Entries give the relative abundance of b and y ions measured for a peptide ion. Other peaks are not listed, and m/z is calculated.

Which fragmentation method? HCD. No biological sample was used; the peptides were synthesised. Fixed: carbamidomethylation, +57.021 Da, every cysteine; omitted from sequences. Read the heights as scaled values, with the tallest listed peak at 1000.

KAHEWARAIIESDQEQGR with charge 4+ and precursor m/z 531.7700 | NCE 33
```text
175.119=220 "y1"
180.603=20 "y3^2+"
200.139=30 "b2"
232.140=340 "y2"
309.154=20 "y5^2+"
337.198=70 "b3"
355.198=60 "b9^3+"
360.199=570 "y3"
392.893=20 "b10^3+"
435.907=40 "b11^3+"
440.233=40 "b7^2+"
466.241=50 "b4"
475.751=150 "b8^2+"
489.242=540 "y4"
503.260=30 "b13^3+"
532.293=1000 "b9^2+"
588.835=430 "b10^2+"
617.300=170 "y5"
653.357=320 "b11^2+"
696.873=100 "b12^2+"
732.327=50 "y6"
736.876=20 "y13^2+"
754.386=180 "b13^2+"
818.416=40 "b14^2+"
819.359=40 "y7"
1063.580=30 "b9"
```

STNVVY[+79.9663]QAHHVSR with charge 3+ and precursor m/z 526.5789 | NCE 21
```text
189.087=150 "b2"
303.130=90 "b3"
402.198=130 "b4"
417.720=20 "y7^2+"
498.278=10 "y4"
501.267=20 "b5"
539.235=290 "y8^2+"
588.769=1000 "y9^2+"
638.303=370 "y10^2+"
695.325=820 "y11^2+"
745.849=10 "y12^2+"
```

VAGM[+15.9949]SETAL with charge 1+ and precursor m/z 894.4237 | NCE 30
```text
132.102=10 "y1"
171.113=100 "b2"
203.139=50 "y2"
228.134=780 "b3"
304.187=130 "y3"
375.170=1000 "b4"
433.229=50 "y4"
462.202=200 "b5"
520.261=60 "y5"
591.244=300 "b6"
667.297=30 "y6"
692.292=240 "b7"
724.318=90 "y7"
763.329=290 "b8"
795.355=40 "y8"
```

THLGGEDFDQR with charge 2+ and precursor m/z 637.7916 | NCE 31
```text
175.119=30 "y1"
239.114=1000 "b2"
303.178=500 "y2"
352.198=440 "b3"
409.219=30 "b4"
418.204=20 "y3"
466.241=10 "b5"
565.273=90 "y4"
587.268=200 "y10^2+"
595.283=20 "b6"
680.300=50 "y5"
710.310=30 "b7"
809.342=20 "y6"
866.364=90 "y7"
923.385=710 "y8"
972.406=120 "b9"
1036.469=790 "y9"
```

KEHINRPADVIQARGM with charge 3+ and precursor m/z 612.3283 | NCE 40
```text
150.058=167 "y1"
207.080=56 "y2"
258.145=278 "b2"
363.181=83 "y3"
395.204=83 "b3"
434.218=194 "y4"
531.278=139 "b9^2+"
562.277=389 "y5"
607.327=111 "y11^2+"
622.331=167 "b5"
664.349=694 "y12^2+"
675.361=361 "y6"
720.891=1000 "y13^2+"
774.429=750 "y7"
789.420=750 "y14^2+"
853.941=500 "y15^2+"
889.456=167 "y8"
960.493=83 "y9"
1057.546=611 "y10"
```

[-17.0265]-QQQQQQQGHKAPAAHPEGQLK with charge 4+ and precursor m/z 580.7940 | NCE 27
```text
240.098=520 "b2"
336.190=470 "y6^2+"
368.156=530 "b3"
480.928=290 "y14^3+"
496.215=170 "b4"
523.615=270 "y15^3+"
524.283=250 "y10^2+"
550.601=100 "b15^3+"
566.301=610 "y16^3+"
608.987=960 "y17^3+"
624.274=150 "b5"
651.673=1000 "y18^3+"
671.372=290 "y6"
694.359=180 "y19^3+"
825.398=230 "b15^2+"
```

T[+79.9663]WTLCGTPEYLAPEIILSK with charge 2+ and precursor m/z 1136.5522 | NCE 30
```text
147.113=40 "y1"
234.145=150 "y2"
347.229=230 "y3"
368.101=120 "b2"
460.313=200 "y4"
469.148=60 "b3"
573.397=60 "y5"
799.492=910 "y7"
870.529=370 "y8"
902.482=70 "y16^2+"
983.614=140 "y9"
1146.677=140 "y10"
1372.772=1000 "y12"
1473.820=80 "y13"
1530.841=220 "y14"
```

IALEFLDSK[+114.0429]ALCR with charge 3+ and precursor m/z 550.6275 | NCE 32
```text
175.119=140 "y1"
185.128=700 "b2"
298.213=60 "b3"
335.150=350 "y2"
381.208=70 "y5^2+"
424.724=160 "y6^2+"
427.255=50 "b4"
448.234=400 "y3"
482.237=110 "y7^2+"
519.271=750 "y4"
538.779=150 "y8^2+"
574.324=60 "b5"
612.314=340 "y9^2+"
676.835=180 "y10^2+"
733.377=210 "y11^2+"
761.409=210 "y5"
768.896=190 "y12^2+"
848.441=500 "y6"
889.467=30 "b8"
963.468=1000 "y7"
1076.552=420 "y8"
1131.604=20 "b9"
1223.620=270 "y9"
1352.663=70 "y10"
```

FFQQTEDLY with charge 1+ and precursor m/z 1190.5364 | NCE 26
```text
295.144=140 "b2"
423.203=470 "b3"
539.235=20 "y4"
551.261=520 "b4"
640.282=70 "y5"
652.309=510 "b5"
768.341=210 "y6"
781.352=290 "b6"
896.378=1000 "b7"
1009.463=720 "b8"
1043.468=10 "y8"
```

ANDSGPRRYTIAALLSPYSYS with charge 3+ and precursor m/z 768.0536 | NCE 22
```text
106.050=114 "y1"
269.113=943 "y2"
356.145=229 "y3"
616.261=371 "y5"
687.350=57 "b13^2+"
703.293=114 "y6"
743.892=57 "b14^2+"
800.434=343 "b15^2+"
843.950=1000 "b16^2+"
974.008=371 "b18^2+"
1017.524=543 "b19^2+"
```

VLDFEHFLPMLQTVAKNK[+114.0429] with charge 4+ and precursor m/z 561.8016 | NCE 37
```text
213.160=350 "b2"
261.156=720 "y1"
328.187=50 "b3"
375.199=540 "y2"
444.716=90 "b7^2+"
501.258=100 "b8^2+"
503.294=460 "y3"
549.785=150 "b9^2+"
574.331=1000 "y4"
622.345=50 "y10^2+"
673.399=500 "y5"
741.357=140 "b6"
774.447=580 "y6"
885.472=270 "y14^2+"
888.425=340 "b7"
1001.509=730 "b8"
1015.589=60 "y8"
1229.602=240 "b10"
```